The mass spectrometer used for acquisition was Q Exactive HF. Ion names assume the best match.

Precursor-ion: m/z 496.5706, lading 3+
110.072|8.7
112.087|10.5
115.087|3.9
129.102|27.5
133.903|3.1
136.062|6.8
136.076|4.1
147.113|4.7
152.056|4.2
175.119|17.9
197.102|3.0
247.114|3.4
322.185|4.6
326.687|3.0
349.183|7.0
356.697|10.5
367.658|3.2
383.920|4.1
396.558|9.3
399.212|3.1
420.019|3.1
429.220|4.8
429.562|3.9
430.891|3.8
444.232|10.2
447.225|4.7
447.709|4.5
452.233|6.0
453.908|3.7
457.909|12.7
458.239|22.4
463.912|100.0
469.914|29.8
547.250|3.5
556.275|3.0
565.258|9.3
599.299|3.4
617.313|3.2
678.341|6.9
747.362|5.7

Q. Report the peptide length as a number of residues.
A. 12 residues.

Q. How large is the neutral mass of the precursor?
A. The m/z less the proton mass (1.00728), all multiplied by 3, is 1486.690 Da.

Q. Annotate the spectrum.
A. 175.119: y1 +R; 349.183: y3 +SS; 565.258: y5 +SE; 678.341: y6 +I; 429.220: y10^3; 322.185: b5^2; 547.250: y5-18; 747.362: y7-98; 452.233: y8-98^2; 356.697: b6-98^2; 463.912: parent-98^3; 112.087: R-17 immonium

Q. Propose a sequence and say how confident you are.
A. {"SDRKRS(+79.97)ISESSR": "very likely, 95%"}